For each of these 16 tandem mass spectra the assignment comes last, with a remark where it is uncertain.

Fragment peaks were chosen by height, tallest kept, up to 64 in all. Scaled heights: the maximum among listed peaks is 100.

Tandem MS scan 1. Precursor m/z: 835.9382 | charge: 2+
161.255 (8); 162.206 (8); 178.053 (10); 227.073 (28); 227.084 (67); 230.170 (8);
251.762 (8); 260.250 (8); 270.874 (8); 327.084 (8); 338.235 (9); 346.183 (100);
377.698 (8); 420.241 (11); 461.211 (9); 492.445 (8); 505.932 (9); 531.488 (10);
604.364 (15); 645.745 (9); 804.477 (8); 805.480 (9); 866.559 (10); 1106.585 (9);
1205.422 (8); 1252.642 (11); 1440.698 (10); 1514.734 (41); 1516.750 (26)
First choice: [TMTpro]-DIALSYATAN[Deamidated]GGGR
Posterior probability: 45%
Measured neutral mass: 1669.862 Da
Peak identities:
346.183 y4
420.241 b1
461.211 y5
604.364 b3
804.477 b5

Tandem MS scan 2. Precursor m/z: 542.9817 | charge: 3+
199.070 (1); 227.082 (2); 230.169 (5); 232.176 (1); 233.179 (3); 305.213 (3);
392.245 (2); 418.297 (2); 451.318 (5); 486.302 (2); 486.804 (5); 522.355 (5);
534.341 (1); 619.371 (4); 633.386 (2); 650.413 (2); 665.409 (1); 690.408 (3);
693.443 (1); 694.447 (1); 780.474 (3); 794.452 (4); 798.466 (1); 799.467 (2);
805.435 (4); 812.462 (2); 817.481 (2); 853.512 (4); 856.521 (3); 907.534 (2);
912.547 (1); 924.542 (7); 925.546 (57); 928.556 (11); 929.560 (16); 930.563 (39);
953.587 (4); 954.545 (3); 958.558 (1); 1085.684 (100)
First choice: [TMTpro]-ISGGADTAQAK[TMTpro]
Posterior probability: 90%
Molecular formula: C57[13C]14H121N15[15N]4O23
Precursor error: -0.1 ppm
Measured neutral mass: 1625.923 Da
Peak identities:
305.213 cleaved tag
418.297 b1
451.318 y1
522.355 y2
619.371 b4
633.386 y3-NH3
650.413 y3
690.408 b5
805.435 b6

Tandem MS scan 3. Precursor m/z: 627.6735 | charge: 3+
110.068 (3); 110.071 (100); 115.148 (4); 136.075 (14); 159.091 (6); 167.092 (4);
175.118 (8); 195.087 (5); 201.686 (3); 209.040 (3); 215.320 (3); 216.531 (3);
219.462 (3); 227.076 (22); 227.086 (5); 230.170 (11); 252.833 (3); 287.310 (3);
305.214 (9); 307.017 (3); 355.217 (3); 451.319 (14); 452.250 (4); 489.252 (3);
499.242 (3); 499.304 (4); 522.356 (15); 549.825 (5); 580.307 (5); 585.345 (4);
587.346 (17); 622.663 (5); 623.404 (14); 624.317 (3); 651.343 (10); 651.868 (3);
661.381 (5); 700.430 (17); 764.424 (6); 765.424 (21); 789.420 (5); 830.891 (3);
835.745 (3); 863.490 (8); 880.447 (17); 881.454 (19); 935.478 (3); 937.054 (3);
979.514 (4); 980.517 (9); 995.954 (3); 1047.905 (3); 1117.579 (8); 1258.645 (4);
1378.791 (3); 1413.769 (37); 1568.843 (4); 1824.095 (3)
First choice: [TMTpro]-M[Oxidation]QAIHVDGAFLTTR as its M+1 isotope
Posterior probability: 99%
Molecular formula: C76[13C]7H135N21[15N]2O24S
Measured neutral mass: 1879.999 Da (M+1 peak)
Peak identities:
110.071 immonium H
175.118 y1
305.214 cleaved tag
452.250 b1
580.307 b2
587.346 b3-CH4SO
651.343 b3
700.430 b4-CH4SO
764.424 b4
765.424 y7
880.447 y8
881.454 y8 13C
979.514 y9
980.517 y9 13C

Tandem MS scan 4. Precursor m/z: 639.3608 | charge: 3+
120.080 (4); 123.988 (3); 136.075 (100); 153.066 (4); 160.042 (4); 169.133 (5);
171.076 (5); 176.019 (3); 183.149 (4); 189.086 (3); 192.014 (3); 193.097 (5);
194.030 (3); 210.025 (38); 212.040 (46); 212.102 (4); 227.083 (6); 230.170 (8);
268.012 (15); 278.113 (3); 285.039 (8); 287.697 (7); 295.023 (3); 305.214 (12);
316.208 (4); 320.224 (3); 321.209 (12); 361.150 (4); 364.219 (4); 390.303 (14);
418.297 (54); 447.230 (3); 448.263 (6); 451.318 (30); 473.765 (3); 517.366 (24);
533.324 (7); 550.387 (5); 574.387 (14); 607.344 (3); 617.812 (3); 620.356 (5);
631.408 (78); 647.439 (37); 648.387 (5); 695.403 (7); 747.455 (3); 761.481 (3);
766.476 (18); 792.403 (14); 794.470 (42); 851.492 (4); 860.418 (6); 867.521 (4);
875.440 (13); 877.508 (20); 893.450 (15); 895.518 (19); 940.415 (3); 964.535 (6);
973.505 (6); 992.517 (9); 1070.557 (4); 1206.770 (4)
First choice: [TMTpro]-IN[Deamidated]SGDTVYNPVK[TMTpro]
Posterior probability: 99%
Molecular formula: C73[13C]14H140N16[15N]4O27
Precursor error: +3.0 ppm
Measured neutral mass: 1915.061 Da
Peak identities:
136.075 immonium Y
305.214 cleaved tag
390.303 a1
418.297 b1
451.318 y1
533.324 b2
550.387 y2
620.356 b3
647.439 y3
761.481 y4
792.403 b5
875.440 b6-H2O
893.450 b6
992.517 b7

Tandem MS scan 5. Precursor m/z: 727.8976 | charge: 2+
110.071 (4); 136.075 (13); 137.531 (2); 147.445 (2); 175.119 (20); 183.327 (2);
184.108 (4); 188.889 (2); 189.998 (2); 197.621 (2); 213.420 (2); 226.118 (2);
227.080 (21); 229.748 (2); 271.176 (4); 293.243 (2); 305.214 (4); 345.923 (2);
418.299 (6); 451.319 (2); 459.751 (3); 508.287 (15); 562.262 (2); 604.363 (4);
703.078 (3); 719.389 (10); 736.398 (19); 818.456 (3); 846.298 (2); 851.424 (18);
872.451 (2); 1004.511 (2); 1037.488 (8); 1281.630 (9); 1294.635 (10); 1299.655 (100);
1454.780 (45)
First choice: [TMTpro]-LADDVEGYLR
Posterior probability: 99%
Molecular formula: C58[13C]7H104N14[15N]2O21
Precursor error: +4.7 ppm
Measured neutral mass: 1453.781 Da
Peak identities:
136.075 immonium Y
175.119 y1
271.176 y2-NH3
305.214 cleaved tag
418.299 b1
508.287 y4
604.363 b3
719.389 b4
736.398 y6
818.456 b5
851.424 y7
1037.488 y9
1454.780 precursor

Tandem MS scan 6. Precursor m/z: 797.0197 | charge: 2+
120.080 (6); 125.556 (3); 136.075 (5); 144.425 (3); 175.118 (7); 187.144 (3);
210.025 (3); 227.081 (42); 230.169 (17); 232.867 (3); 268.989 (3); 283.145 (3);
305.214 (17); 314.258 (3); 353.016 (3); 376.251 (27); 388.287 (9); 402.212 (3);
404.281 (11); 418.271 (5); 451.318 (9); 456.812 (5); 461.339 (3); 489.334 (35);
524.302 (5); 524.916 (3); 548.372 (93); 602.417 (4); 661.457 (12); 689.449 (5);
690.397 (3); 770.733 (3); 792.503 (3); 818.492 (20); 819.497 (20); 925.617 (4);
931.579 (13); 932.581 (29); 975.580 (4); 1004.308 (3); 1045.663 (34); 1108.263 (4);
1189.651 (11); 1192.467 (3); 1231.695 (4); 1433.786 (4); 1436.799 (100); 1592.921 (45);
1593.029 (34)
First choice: [TMTpro]-AILSEILPK[TMTpro] as its M+1 isotope
Posterior probability: 99%
Molecular formula: C62[13C]14H132N12[15N]4O19
Measured neutral mass: 1592.025 Da (M+1 peak)
Peak identities:
305.214 cleaved tag
376.251 b1
451.318 y1
461.339 a2
489.334 b2
548.372 y2
602.417 b3
661.457 y3
689.449 b4
818.492 b5
819.497 b5 13C
931.579 b6
932.581 b6 13C

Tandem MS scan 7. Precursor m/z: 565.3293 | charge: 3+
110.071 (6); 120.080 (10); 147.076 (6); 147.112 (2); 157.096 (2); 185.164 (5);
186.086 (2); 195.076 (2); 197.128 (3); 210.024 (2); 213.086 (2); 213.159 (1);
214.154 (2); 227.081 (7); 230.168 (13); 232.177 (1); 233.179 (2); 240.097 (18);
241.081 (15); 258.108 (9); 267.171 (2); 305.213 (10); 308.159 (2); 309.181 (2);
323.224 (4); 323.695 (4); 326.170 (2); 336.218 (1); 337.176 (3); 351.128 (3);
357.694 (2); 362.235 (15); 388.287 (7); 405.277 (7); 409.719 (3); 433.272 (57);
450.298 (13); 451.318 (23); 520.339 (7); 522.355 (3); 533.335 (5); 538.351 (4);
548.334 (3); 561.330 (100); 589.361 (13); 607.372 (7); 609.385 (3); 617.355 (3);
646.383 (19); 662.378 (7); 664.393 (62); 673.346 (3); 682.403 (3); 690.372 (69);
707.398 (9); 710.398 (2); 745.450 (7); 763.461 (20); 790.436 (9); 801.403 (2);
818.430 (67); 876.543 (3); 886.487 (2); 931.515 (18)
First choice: unidentified
Measured neutral mass: 1692.966 Da

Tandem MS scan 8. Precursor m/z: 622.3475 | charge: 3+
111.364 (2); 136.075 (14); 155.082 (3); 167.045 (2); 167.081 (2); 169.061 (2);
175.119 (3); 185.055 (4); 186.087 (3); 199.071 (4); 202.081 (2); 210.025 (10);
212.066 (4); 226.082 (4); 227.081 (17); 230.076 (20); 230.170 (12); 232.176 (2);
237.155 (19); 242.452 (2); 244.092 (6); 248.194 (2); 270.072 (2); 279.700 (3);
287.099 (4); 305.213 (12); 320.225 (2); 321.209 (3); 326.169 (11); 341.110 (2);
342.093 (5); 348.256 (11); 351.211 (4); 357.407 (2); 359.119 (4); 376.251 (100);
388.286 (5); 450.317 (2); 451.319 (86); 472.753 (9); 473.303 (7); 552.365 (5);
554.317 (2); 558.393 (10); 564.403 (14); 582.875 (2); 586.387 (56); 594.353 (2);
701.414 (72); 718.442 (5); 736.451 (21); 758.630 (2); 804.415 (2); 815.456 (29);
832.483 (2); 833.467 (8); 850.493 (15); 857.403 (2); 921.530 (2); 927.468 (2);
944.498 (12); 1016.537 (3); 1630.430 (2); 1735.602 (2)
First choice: [TMTpro]-APIDNEANN[Deamidated]GLK[TMTpro]
Posterior probability: 95%
Molecular formula: C68[13C]14H135N17[15N]4O27
Precursor error: +1.0 ppm
Measured neutral mass: 1864.021 Da
Peak identities:
186.087 int. AN
202.081 int. DN-CO
226.082 int. NE-H2O
230.076 int. DN
244.092 int. NE
287.099 int. NN[Deamidated]G
305.213 cleaved tag
326.169 int. PID
341.110 int. DNE-H2O
348.256 a1
359.119 int. DNE
376.251 b1
451.319 y1
473.303 b2
558.393 a3
564.403 y2
586.387 b3
701.414 b4
718.442 y4-H2O
736.451 y4
815.456 b5
833.467 y5-NH3
850.493 y5
921.530 y6
927.468 b6-NH3
944.498 b6

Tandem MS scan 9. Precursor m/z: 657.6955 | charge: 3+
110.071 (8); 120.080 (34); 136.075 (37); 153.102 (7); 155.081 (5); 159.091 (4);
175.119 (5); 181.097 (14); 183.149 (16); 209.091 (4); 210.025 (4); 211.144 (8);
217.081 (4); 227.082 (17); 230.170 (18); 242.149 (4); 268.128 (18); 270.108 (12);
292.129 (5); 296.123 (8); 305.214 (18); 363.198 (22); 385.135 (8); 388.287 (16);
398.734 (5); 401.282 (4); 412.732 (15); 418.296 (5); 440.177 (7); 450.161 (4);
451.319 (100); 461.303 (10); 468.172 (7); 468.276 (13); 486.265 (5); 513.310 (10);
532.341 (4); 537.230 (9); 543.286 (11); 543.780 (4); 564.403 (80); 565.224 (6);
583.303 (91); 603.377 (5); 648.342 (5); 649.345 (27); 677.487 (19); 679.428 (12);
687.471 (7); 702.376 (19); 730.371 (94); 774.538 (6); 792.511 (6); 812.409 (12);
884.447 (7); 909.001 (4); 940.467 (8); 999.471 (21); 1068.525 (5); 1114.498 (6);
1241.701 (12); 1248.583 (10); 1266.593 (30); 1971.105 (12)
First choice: [TMTpro]-YDFPGDDT[Dehydrated]PIIK[TMTpro]
Posterior probability: 90%
Molecular formula: C80[13C]14H141N15[15N]4O26
Precursor error: +0.0 ppm
Measured neutral mass: 1970.065 Da
Peak identities:
120.080 immonium F
136.075 immonium Y
153.102 int. T[Dehydrated]P-CO
155.081 int. PG
181.097 int. T[Dehydrated]P
183.149 int. PI-CO
211.144 int. PI
270.108 int. PGD
296.123 int. DT[Dehydrated]P
305.214 cleaved tag
385.135 int. PGDD
451.319 y1
468.172 int. PGDDT[Dehydrated]
468.276 b1
564.403 y2
565.224 int. PGDDT[Dehydrated]P
583.303 b2
677.487 y3
702.376 a3
730.371 b3
774.538 y4
884.447 b5
999.471 b6
1114.498 b7
1241.701 y9

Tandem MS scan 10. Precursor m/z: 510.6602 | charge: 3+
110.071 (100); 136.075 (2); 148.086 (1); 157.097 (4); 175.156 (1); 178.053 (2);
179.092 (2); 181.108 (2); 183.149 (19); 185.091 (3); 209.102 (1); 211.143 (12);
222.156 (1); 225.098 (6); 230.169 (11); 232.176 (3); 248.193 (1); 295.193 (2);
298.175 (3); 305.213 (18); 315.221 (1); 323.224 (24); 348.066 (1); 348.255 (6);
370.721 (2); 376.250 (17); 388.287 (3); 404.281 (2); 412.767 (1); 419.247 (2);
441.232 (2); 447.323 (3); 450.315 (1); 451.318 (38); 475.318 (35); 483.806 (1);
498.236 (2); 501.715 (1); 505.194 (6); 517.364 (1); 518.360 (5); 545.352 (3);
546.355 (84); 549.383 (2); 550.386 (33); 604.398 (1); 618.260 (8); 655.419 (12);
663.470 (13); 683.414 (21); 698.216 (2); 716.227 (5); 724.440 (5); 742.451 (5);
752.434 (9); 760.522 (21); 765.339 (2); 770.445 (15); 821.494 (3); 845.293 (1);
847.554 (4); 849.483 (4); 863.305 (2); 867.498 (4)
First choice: [TMTpro]-AVAHSPLVK[TMTpro]
Posterior probability: 99%
Molecular formula: C58[13C]14H122N14[15N]4O17
Precursor error: +0.1 ppm
Measured neutral mass: 1528.959 Da
Peak identities:
110.071 immonium H
157.097 int. SP-CO
181.108 int. AH-CO
183.149 int. PL-CO
185.091 int. SP
209.102 int. AH
211.143 int. PL
225.098 int. HS
298.175 int. SPL
305.213 cleaved tag
348.255 a1
376.250 b1
447.323 a2
451.318 y1
475.318 b2
483.806 y6-H2O(2+)
518.360 a3
546.355 b3
550.386 y2
655.419 a4
663.470 y3
683.414 b4
742.451 a5
752.434 b5-H2O
760.522 y4
770.445 b5
847.554 y5
849.483 b6-H2O
867.498 b6

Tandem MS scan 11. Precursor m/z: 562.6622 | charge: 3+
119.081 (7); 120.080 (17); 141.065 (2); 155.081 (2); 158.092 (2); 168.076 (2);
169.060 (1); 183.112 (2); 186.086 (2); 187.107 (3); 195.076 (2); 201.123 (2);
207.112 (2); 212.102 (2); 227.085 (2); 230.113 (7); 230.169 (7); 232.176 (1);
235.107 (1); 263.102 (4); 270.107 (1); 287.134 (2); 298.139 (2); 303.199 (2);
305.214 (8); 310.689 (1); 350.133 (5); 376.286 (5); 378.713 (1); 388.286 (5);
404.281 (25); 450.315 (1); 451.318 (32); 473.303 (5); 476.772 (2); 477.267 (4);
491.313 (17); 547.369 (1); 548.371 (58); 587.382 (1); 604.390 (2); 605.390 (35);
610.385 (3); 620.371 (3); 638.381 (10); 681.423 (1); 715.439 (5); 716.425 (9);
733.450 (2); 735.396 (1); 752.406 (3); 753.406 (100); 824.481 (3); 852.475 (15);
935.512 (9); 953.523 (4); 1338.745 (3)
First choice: [TMTpro]-VSFDVTQGPK[TMTpro]
Posterior probability: 75%
Measured neutral mass: 1684.965 Da
Peak identities:
120.080 immonium F
155.081 int. GP
158.092 int. QG-CO
183.112 int. VT-H2O
186.086 int. QG
201.123 int. VT
207.112 int. SF-CO
212.102 int. TQ-H2O
230.113 int. TQ
235.107 int. SF
263.102 int. FD
287.134 int. TQG
303.199 y3(2+)
305.214 cleaved tag
350.133 int. SFD
376.286 a1
404.281 b1
451.318 y1
473.303 b2-H2O
491.313 b2
548.371 y2
587.382 y3-H2O
605.390 y3
610.385 a3
620.371 b3-H2O
638.381 b3
715.439 y4-H2O
716.425 y4-NH3
733.450 y4
735.396 b4-H2O
753.406 b4
824.481 a5
852.475 b5
935.512 b6-H2O
953.523 b6

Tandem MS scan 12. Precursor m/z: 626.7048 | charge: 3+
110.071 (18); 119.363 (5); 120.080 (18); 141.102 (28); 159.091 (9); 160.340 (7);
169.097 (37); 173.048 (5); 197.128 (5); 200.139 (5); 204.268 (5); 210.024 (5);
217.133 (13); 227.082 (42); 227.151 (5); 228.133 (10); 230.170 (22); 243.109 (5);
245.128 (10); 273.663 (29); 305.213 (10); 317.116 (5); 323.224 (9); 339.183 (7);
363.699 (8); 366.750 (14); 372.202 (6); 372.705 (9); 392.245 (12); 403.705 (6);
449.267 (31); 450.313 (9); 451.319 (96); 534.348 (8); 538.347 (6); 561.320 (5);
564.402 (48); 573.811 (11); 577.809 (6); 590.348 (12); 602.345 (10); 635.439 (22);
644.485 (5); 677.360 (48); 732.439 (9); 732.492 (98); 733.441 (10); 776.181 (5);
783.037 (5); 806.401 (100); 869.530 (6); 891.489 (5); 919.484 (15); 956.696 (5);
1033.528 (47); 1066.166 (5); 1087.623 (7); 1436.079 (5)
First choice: [TMTpro]-SGPMELNIPAIK[TMTpro]
Posterior probability: 99%
Molecular formula: C72[13C]14H146N16[15N]4O23S
Precursor error: -0.8 ppm
Measured neutral mass: 1877.093 Da
Peak identities:
141.102 int. PA-CO
169.097 int. PA
200.139 int. LN-CO
228.133 int. LN
305.213 cleaved tag
366.750 y4(2+)
392.245 b1
449.267 b2
451.319 y1
564.402 y2
635.439 y3
677.360 b4
732.492 y4
806.401 b5
891.489 a6
919.484 b6
1033.528 b7

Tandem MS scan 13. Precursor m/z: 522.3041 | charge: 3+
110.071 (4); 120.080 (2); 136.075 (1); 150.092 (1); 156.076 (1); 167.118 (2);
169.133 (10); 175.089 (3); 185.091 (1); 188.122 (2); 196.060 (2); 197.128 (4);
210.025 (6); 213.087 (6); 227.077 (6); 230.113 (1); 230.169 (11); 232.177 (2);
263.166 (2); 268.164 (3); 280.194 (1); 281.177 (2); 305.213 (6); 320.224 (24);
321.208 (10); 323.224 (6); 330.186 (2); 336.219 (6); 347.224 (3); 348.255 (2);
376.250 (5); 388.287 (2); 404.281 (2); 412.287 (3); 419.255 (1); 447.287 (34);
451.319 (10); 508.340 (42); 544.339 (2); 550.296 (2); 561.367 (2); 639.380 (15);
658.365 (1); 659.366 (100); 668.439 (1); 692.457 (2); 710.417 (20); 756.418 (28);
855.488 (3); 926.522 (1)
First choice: [TMTpro]-AAPDPVAMGK[TMTpro]
Posterior probability: 99%
Molecular formula: C57[13C]14H119N13[15N]4O19S
Precursor error: -2.2 ppm
Measured neutral mass: 1563.890 Da
Peak identities:
169.133 int. PV-CO
185.091 int. PD-CO
197.128 int. PV
213.087 int. PD
268.164 int. PVA
305.213 cleaved tag
348.255 a1
376.250 b1
447.287 b2
451.319 y1
508.340 y2
544.339 b3
639.380 y3
659.366 b4
710.417 y4
756.418 b5
855.488 b6
926.522 b7

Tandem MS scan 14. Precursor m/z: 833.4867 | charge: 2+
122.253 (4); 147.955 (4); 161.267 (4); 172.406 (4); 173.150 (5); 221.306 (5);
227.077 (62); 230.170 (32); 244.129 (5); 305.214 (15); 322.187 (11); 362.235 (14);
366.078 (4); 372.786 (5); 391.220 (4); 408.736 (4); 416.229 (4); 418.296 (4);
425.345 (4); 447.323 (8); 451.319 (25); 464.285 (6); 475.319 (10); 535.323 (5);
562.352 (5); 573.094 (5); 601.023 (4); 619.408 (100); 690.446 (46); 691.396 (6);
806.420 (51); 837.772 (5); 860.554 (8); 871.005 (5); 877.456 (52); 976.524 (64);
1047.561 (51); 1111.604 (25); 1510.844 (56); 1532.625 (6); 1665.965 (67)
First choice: [TMTpro]-GISEDAVAPAK[TMTpro]
Posterior probability: 99%
Molecular formula: C61[13C]14H126N14[15N]4O23
Precursor error: -0.4 ppm
Measured neutral mass: 1664.959 Da
Peak identities:
305.214 cleaved tag
362.235 b1
447.323 a2
451.319 y1
475.319 b2
562.352 b3
619.408 y3
690.446 y4
691.396 b4
806.420 b5
860.554 y6
877.456 b6
976.524 b7
1047.561 b8
1665.965 precursor

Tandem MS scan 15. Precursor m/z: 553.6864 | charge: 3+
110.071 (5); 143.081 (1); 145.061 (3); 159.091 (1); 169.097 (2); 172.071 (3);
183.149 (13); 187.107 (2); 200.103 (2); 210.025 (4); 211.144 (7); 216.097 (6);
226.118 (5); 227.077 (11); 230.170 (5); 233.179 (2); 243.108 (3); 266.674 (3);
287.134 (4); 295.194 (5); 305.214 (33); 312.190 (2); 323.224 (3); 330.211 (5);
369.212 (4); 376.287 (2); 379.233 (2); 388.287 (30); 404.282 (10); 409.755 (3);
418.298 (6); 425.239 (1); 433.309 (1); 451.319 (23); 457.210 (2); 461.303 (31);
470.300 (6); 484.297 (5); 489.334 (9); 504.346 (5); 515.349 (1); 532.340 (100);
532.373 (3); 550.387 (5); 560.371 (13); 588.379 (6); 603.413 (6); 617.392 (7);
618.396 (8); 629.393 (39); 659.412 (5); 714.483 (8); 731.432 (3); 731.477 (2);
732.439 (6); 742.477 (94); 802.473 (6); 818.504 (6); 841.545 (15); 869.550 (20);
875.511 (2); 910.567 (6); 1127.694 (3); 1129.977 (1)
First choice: no reliable match
Measured neutral mass: 1658.037 Da

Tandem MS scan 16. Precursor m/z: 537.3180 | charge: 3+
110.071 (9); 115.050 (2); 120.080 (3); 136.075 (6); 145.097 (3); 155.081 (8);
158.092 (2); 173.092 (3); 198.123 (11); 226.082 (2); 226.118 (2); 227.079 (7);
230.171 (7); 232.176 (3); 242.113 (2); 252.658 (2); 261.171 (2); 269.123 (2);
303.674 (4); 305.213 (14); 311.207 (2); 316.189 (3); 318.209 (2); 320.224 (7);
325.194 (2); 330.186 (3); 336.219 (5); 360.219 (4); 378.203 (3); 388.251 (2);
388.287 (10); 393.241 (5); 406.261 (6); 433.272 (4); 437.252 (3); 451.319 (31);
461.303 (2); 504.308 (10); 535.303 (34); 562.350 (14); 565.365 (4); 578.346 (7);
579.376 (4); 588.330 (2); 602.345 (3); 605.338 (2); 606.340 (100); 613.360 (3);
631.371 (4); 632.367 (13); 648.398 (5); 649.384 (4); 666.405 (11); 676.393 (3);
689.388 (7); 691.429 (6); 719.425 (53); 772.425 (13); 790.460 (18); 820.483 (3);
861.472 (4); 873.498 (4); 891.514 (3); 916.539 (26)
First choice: [TMTpro]-TEALAT[Dehydrated]ASQK[TMTpro]
Posterior probability: 90%
Molecular formula: C58[13C]14H122N14[15N]4O22
Precursor error: -0.6 ppm
Measured neutral mass: 1608.932 Da
Peak identities:
155.081 int. AT[Dehydrated]
226.118 int. AT[Dehydrated]A
242.113 int. T[Dehydrated]AS
305.213 cleaved tag
325.194 y3-NH3(2+)
360.219 y4-H2O(2+)
406.261 b1
451.319 y1
535.303 b2
562.350 y2-NH3
578.346 a3
579.376 y2
588.330 b3-H2O
606.340 b3
648.398 y3-H2O
649.384 y3-NH3
666.405 y3
691.429 a4
719.425 b4
790.460 b5
820.483 y5
873.498 b6
891.514 y6

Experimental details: Digested with trypsin. MS used: Orbitrap Exploris 480. Where isotope peaks gave a fragment's charge, it was converted to its singly charged m/z.